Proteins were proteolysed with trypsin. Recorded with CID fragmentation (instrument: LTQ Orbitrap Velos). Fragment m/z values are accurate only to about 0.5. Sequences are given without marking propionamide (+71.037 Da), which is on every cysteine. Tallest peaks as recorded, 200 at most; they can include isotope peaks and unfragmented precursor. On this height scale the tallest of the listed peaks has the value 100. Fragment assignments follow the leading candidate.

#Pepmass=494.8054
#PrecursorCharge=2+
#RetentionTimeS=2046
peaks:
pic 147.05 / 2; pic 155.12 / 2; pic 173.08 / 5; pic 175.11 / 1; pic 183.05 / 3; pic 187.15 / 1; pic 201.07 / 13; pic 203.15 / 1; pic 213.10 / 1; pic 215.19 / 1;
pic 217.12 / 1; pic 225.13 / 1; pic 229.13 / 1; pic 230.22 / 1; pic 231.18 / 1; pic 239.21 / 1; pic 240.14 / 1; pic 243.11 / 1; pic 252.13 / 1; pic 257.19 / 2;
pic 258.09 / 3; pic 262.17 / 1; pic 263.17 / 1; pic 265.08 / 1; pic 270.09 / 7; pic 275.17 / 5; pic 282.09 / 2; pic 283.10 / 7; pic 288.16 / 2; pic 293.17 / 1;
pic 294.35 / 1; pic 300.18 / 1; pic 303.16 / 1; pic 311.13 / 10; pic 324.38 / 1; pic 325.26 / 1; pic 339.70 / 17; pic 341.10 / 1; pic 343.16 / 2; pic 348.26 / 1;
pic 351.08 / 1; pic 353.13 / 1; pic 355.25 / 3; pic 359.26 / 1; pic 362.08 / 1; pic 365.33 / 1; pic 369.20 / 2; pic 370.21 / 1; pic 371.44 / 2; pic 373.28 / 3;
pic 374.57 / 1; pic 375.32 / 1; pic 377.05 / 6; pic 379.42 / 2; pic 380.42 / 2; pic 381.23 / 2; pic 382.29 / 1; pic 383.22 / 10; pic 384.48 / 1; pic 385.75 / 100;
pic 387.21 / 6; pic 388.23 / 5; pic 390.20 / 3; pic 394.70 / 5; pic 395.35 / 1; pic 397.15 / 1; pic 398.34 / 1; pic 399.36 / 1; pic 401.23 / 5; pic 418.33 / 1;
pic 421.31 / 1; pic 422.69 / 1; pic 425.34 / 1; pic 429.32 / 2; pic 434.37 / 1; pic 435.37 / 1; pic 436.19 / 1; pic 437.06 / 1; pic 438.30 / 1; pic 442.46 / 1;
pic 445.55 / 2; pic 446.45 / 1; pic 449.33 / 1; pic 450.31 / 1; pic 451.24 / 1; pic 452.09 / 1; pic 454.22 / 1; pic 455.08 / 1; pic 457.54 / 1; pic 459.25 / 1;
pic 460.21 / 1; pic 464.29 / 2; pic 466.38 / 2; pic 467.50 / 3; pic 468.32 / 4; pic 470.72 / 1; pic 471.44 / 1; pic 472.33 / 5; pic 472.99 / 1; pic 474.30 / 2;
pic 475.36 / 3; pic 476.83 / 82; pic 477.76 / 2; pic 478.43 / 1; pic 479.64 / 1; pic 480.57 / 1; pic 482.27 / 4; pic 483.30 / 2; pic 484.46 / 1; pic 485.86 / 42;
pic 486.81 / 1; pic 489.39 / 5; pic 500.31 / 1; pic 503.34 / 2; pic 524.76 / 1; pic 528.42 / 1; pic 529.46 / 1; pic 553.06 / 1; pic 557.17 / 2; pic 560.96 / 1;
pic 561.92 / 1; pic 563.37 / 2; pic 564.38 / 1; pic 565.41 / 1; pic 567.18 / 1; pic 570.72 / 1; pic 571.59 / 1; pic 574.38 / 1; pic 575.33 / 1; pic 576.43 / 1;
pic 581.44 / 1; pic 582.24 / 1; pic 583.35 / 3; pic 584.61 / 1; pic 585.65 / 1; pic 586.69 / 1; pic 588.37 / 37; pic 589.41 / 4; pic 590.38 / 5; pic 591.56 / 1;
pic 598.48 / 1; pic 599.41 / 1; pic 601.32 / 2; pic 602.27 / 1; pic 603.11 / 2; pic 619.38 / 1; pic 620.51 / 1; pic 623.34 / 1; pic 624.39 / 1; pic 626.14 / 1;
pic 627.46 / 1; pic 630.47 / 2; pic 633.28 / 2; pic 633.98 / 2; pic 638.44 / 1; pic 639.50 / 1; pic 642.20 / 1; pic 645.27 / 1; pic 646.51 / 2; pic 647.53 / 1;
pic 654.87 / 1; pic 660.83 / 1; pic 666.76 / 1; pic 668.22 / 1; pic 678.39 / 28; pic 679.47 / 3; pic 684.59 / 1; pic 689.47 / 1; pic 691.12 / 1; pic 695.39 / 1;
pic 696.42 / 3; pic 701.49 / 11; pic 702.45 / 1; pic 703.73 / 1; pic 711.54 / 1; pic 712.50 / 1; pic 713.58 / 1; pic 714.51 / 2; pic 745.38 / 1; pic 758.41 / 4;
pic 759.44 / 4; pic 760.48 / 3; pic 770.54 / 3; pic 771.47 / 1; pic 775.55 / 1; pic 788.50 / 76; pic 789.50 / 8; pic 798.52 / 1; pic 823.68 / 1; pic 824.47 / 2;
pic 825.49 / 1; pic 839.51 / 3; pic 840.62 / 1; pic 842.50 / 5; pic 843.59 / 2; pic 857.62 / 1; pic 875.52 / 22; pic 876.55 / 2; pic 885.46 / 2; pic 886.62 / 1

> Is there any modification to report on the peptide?
No, there is none to report.

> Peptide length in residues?
A total of 9 residues.

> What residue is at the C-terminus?
K, that is, lysine.

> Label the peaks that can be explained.
275.17 (y2), 388.23 (y3), 489.39 (y4), 588.37 (y5), 701.49 (y6), 788.50 (y7), 394.70 (y7++), 875.52 (y8), 201.07 (b2), 288.16 (b3), 401.23 (b4), 842.50 (b8), 257.19 (y2-H2O), 770.54 (y7-H2O), 385.75 (y7-H2O++), 183.05 (b2-H2O), 270.09 (b3-H2O), 383.22 (b4-H2O), 482.27 (b5-H2O), 583.35 (b6-H2O), 696.42 (b7-H2O), 173.08 (a2), 373.28 (a4), 485.86 (p-H2O++), 589.41 (y5 M+1), 702.45 (y6 M+1), 771.47 (y7-H2O M+1), 789.50 (y7 M+1), 843.59 (b8 M+1), 876.55 (y8 M+1)

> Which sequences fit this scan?
ISSLVTLQK 0.99